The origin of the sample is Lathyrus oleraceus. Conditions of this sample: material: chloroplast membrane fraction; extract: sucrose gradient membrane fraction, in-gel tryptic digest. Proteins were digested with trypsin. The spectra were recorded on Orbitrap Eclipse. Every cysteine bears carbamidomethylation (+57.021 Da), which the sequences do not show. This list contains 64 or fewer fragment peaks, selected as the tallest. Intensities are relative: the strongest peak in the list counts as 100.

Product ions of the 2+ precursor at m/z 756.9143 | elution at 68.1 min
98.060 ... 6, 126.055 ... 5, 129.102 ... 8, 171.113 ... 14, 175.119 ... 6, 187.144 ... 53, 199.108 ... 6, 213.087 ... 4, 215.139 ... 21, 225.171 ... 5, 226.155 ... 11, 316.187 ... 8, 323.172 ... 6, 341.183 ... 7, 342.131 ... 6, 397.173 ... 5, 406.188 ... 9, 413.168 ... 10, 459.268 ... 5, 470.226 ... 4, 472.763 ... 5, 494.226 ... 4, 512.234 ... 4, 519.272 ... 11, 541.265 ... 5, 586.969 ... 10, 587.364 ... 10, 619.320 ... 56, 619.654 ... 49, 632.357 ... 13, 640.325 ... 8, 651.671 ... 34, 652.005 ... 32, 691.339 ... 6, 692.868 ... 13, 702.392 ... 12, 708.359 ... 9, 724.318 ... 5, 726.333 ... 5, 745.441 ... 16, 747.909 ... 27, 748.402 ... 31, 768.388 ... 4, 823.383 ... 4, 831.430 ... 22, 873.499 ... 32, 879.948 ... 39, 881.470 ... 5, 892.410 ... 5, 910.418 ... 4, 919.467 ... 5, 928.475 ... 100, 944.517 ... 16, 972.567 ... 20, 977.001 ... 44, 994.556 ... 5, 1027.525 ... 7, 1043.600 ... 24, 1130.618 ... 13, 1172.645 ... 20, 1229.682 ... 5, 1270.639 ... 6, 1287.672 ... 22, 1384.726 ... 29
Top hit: KPDEAVQLLLACR
Match probability: 0.99
Next best: none
PTMs: only the fixed ones | Formula: C65H113N19O20S | Calculated mass: 1511.8130 Da | Mass error: +0.7 ppm | Explained intensity: 35% | Protein: Uncharacterized protein (KIW84_076871, A0A9D5A003) | Protein positions: 287-299 | Organism: Pisum sativum | Residues whose order the peaks leave open: A11-C12
Peak assignments: y1 (175.119); y3 (406.188); y4 (519.272); y5 (632.357); y6 (745.441); y7 (873.499); y8 (972.567); y9 (1043.600); y10 (1172.645); y11 (1287.672); y12 (1384.726); y12(2+) (692.868); b2 (226.155); b3 (341.183); b4 (470.226); b5 (541.265); b6 (640.325); b7 (768.388); b8 (881.470); b9 (994.556); y11-NH3 (1270.639); b3-H2O (323.172); parent-H2O(2+) (747.909); parent-NH3(2+) (748.402); int PDE (342.131); int PDEA (413.168); int PDEAV (512.234)